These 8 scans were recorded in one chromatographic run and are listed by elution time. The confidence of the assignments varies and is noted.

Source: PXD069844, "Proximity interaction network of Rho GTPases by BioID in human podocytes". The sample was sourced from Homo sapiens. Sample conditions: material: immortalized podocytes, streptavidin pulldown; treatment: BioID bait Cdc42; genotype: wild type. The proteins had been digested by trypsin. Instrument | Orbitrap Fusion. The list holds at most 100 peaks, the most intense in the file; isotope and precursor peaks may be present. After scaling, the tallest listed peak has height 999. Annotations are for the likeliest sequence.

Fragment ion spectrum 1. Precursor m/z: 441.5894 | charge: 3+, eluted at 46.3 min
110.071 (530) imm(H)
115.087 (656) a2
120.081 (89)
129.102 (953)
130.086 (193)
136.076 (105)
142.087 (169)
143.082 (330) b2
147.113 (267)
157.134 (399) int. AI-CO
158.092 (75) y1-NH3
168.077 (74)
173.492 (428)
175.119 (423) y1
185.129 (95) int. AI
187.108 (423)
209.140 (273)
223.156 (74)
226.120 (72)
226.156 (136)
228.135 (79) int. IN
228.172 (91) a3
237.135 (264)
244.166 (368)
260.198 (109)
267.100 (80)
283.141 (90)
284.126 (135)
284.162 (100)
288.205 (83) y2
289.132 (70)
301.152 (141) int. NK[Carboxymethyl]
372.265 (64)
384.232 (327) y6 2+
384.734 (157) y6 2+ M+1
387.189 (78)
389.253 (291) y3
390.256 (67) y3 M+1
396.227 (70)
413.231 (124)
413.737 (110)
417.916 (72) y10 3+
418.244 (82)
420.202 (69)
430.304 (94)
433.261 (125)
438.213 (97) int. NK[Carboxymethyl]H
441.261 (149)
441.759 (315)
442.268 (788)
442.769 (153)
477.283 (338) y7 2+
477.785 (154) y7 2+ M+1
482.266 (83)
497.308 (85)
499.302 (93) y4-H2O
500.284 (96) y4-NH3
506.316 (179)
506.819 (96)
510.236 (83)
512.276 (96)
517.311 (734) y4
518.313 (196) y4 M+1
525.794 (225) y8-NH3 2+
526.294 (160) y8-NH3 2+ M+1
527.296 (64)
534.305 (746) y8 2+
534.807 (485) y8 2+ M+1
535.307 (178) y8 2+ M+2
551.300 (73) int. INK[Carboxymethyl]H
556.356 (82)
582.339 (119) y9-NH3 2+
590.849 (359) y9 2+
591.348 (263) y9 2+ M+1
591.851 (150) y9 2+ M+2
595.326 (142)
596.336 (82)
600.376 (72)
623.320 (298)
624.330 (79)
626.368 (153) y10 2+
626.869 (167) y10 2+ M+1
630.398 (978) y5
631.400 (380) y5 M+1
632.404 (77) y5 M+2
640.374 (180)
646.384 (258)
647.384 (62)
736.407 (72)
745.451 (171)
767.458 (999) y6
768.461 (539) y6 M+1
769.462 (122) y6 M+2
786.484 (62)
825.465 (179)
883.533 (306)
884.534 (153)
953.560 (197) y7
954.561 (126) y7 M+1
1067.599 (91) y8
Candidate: AAINK[Carboxymethyl]HIQTLR, 75%

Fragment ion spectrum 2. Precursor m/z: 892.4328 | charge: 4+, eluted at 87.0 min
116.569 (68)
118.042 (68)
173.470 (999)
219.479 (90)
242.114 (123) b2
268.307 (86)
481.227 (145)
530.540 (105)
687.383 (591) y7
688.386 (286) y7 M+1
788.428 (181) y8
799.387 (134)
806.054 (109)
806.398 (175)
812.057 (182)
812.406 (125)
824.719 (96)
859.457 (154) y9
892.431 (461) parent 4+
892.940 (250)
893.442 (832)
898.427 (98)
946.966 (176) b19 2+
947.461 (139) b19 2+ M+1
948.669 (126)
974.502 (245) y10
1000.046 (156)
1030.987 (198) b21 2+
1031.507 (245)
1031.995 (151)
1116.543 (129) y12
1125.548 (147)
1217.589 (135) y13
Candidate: [Formyl]-NVLSDSRPAM[Oxidation]APGSSHLGAPASTTTAADATPSGSLAR, 35%

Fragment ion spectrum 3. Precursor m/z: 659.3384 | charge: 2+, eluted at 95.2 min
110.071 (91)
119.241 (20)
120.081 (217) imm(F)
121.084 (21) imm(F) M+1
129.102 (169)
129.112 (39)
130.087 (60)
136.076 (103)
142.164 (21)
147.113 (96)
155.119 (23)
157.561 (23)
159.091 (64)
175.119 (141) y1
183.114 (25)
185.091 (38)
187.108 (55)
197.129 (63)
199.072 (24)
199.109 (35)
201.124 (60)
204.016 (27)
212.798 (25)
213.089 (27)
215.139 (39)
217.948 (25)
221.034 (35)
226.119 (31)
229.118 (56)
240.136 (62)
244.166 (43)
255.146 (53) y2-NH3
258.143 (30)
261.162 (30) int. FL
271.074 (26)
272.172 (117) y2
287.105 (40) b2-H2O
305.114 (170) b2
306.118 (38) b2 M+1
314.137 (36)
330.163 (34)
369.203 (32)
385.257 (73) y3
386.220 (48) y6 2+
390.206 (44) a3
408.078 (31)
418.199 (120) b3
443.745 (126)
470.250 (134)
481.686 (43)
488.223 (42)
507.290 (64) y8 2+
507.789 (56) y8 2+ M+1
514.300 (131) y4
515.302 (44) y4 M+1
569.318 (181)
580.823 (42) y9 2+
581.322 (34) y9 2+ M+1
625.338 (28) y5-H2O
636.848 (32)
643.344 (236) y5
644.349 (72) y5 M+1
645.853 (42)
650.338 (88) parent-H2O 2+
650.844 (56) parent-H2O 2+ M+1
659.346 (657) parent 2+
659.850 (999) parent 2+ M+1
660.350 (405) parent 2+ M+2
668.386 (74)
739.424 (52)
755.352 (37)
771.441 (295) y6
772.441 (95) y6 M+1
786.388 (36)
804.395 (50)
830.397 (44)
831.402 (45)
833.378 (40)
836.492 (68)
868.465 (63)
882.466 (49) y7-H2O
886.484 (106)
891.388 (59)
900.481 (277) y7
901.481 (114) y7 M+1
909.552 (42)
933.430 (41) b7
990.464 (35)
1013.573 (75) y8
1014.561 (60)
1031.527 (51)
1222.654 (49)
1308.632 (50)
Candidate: [Formyl]-EFLEKEELPR, 90%

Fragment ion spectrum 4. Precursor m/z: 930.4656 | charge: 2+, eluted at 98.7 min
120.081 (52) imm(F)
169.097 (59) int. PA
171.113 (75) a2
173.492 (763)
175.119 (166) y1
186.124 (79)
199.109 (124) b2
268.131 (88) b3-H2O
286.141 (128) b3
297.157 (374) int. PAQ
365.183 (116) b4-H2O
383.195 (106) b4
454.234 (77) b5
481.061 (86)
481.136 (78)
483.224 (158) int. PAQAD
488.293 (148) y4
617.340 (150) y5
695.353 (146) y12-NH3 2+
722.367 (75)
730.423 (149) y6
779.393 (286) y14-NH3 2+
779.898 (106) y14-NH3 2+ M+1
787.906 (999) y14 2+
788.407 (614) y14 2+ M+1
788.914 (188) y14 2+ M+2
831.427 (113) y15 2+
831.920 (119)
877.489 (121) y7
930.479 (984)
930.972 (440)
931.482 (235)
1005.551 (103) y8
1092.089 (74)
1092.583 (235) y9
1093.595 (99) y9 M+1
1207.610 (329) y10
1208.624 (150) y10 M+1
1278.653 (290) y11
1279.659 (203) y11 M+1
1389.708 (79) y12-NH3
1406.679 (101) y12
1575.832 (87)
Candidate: [Formyl]-GLSPAQADSQFLENAKR, 85%

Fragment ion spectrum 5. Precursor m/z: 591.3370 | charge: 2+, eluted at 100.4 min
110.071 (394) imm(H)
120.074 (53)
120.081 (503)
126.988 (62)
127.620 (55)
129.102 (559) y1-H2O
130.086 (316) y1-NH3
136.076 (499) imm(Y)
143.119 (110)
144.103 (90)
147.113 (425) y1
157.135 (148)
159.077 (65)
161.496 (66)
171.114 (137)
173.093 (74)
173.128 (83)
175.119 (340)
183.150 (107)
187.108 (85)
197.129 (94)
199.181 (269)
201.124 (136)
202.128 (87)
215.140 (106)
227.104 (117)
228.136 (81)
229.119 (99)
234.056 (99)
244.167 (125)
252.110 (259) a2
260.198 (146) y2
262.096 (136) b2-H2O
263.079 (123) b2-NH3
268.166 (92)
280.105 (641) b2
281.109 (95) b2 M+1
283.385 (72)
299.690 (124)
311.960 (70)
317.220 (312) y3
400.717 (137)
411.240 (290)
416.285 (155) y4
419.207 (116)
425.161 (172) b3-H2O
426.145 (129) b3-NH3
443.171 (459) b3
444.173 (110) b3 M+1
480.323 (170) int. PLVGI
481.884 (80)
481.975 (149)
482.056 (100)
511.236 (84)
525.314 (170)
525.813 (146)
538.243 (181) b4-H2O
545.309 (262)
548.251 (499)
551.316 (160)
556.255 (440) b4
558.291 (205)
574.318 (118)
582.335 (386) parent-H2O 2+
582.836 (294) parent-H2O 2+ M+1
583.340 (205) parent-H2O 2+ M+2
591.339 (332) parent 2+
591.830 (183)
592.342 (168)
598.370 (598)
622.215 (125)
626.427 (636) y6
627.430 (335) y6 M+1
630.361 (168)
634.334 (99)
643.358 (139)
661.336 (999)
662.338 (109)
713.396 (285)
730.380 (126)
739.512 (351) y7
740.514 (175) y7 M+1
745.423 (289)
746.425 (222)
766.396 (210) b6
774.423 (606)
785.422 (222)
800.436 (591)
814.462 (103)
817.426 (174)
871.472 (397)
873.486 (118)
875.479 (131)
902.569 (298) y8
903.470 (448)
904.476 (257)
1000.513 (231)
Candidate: [Formyl]-NHYIPLVGIK, 85%

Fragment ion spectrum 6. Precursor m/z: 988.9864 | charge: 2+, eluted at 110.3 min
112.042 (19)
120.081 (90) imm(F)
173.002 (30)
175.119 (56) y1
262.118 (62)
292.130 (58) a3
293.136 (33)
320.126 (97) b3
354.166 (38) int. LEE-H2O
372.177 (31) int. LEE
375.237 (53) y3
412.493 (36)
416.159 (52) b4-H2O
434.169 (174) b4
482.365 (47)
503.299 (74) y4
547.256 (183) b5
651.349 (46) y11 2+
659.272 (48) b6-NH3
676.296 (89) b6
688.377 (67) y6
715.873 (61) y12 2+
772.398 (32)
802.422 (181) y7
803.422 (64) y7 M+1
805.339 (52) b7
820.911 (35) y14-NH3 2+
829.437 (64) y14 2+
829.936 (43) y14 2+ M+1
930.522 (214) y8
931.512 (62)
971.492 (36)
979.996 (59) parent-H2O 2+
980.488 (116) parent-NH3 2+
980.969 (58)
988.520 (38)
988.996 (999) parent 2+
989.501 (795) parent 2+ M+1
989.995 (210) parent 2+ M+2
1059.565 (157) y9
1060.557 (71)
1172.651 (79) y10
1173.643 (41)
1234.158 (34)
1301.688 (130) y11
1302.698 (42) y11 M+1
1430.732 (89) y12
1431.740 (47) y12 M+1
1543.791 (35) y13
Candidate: [Formyl]-SGFNLEELEKNNAQSIR, 85%

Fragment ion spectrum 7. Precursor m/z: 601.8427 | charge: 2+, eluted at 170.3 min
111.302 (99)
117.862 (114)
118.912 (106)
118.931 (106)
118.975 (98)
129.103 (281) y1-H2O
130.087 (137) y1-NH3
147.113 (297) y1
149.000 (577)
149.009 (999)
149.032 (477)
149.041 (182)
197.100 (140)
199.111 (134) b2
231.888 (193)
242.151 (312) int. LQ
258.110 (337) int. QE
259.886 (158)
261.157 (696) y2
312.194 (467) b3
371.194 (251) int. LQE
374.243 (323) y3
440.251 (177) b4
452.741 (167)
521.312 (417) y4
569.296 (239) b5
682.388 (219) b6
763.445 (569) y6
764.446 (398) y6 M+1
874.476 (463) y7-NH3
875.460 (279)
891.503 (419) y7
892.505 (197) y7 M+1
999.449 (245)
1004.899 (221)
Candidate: [Formyl]-GILQELFLNK, 90%

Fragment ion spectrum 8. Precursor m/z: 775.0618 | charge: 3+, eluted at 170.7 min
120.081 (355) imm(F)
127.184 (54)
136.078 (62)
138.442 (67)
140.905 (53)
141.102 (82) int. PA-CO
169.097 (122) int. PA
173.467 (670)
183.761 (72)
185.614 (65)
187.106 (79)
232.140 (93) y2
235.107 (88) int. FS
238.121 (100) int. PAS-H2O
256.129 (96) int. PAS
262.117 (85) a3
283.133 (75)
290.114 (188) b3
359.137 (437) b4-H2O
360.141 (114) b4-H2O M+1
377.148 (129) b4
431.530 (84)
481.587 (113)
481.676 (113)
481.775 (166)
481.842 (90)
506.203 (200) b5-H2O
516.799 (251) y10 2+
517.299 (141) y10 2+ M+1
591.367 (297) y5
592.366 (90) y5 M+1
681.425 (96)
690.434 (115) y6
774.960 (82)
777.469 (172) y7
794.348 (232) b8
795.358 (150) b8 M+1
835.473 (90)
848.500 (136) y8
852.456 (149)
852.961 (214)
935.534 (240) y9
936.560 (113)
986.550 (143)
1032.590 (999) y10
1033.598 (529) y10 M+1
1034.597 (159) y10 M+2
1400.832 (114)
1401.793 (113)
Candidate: [Formyl]-GGFSFGNVEPASLPSASVFVLGR, 40%